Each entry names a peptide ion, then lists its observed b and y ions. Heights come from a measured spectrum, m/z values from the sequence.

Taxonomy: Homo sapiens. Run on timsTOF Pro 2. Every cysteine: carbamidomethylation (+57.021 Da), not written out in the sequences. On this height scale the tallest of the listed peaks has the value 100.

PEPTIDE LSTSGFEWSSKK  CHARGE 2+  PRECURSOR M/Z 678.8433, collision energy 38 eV
449.27 40 y4
593.29 50 b6
635.35 52 y5
764.39 63 y6
911.46 100 y7
968.48 38 y8
1055.52 78 y9
1156.56 13 y10
1243.60 42 y11

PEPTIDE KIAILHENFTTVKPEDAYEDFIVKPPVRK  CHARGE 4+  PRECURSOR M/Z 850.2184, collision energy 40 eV
313.22 74 b3
499.34 73 y4
539.39 40 b5
596.39 74 y5
634.85 94 b11^2+
684.39 91 b12^2+
724.48 62 y6
781.44 82 y13^2+
805.49 64 b7
823.55 65 y7
936.64 30 y8
952.00 100 y16^2+
1083.70 56 y9
1158.08 64 b20^2+
1268.70 59 b11
1288.16 42 b22^2+
1367.77 32 b12
1495.86 71 b13
1676.90 35 y14

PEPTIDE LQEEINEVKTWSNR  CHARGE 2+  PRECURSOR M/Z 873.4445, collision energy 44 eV
242.15 100 b2
371.19 98 b3
500.24 67 b4
562.27 54 y4
613.32 22 b5
663.32 36 y5
791.42 49 y6
1133.57 56 y9
1246.65 46 y10

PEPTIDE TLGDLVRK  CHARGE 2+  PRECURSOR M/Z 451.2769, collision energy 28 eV
272.16 40 b3
402.28 24 y3
500.27 22 b5
515.37 23 y4
630.39 56 y5
687.41 100 y6
800.50 56 y7

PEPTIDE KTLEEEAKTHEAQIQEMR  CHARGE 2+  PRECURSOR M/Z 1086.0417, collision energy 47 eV
306.16 100 y2
435.20 74 y3
563.26 7 y4
676.34 54 y5
804.40 7 y6
875.44 33 y7
929.49 38 b8
1004.48 42 y8
1141.54 45 y9
1441.72 38 y12

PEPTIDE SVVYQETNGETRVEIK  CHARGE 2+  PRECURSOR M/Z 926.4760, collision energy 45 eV
260.20 99 y2
286.18 96 b3
449.24 69 b4
706.34 100 b6
745.46 78 y6
931.52 52 y8
1146.61 100 y10
1275.65 91 y11
1403.71 25 y12
1566.78 26 y13
1592.76 38 b14

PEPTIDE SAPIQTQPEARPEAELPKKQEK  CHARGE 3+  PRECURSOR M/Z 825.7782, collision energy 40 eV
256.13 33 b3
369.21 66 b4
497.27 50 b5
598.32 18 b6
660.40 38 y5
726.38 17 b7
762.43 61 y13^2+
823.43 6 b8
826.95 95 y14^2+
875.48 100 y15^2+
939.51 76 y16^2+
999.58 30 y8
1054.06 85 y18^2+